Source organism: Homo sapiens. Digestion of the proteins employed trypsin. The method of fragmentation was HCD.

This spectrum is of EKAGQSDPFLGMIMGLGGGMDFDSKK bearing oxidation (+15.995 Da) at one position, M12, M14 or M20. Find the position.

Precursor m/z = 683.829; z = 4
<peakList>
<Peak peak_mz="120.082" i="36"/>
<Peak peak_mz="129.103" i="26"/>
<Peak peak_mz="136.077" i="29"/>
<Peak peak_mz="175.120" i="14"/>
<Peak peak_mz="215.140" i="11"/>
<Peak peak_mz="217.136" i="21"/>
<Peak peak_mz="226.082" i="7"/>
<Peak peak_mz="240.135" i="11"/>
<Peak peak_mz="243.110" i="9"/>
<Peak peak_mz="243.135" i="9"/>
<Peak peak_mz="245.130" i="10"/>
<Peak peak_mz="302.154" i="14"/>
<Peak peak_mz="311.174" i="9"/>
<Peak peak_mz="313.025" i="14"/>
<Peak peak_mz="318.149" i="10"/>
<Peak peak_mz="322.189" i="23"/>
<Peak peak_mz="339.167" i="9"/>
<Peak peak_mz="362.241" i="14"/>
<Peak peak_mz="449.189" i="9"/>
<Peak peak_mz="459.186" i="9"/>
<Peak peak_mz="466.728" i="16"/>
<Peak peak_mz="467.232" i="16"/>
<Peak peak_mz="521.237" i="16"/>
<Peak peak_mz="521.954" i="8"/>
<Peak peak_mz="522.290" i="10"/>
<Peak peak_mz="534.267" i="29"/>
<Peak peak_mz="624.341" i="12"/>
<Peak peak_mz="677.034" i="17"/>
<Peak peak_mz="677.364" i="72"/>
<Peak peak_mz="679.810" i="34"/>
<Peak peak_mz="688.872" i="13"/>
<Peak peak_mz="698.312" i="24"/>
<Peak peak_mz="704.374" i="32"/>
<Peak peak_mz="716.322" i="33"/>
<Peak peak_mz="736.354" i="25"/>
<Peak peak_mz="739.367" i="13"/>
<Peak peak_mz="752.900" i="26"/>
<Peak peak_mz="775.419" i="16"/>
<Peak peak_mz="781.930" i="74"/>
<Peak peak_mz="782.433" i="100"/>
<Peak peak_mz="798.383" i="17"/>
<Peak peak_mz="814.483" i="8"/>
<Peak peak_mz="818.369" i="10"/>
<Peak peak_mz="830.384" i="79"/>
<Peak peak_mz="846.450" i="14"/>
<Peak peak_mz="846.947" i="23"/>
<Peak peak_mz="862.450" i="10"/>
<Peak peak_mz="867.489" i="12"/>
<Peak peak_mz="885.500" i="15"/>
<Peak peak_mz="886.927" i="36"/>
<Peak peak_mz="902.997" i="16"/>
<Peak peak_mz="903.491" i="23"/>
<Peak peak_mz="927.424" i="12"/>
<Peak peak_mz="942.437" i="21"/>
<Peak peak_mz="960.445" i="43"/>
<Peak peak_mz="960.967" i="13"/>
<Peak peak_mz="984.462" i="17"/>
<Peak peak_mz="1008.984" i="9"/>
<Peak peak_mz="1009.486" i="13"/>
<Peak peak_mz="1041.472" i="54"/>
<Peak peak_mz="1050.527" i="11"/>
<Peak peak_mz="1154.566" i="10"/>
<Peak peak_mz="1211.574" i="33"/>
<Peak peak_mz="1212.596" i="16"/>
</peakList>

Modification site M14, peptide EKAGQSDPFLGMIM[+15.9949]GLGGGMDFDSKK. Evidence: y13^2 at 679.810 and y14^2 at 736.354. Fits M14. Does not fit M12. ion(s): y9 at 984.462, y10 at 1041.472 and y12 at 1211.574 | fits: M14 | does not fit: M20.

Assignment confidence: very high
Peak labels:
| m/z | ion |
|---|---|
| 120.082 | immonium F |
| 129.103 | y1-H2O |
| 240.135 | b2-H2O |
| 302.154 | internal LGM |
| 311.174 | b3-H2O |
| 318.149 | internal IM[+15.9949]G |
| 362.241 | y3 |
| 449.189 | internal GMIM[+15.9949] |
| 521.237 | y10^2 |
| 624.341 | y5 |
| 679.810 | y13^2 |
| 698.312 | b7-H2O |
| 716.322 | b7 |
| 736.354 | y14^2 |
| 739.367 | y6 |
| 798.383 | y16-CH4SO^2 |
| 830.384 | y16^2 |
| 886.927 | y17^2 |
| 927.424 | y8 |
| 942.437 | b9-H2O |
| 960.445 | b9 |
| 984.462 | y9 |
| 1008.984 | y19^2 |
| 1009.486 | y19^2 M+1 |
| 1041.472 | y10 |
| 1154.566 | y11 |
| 1211.574 | y12 |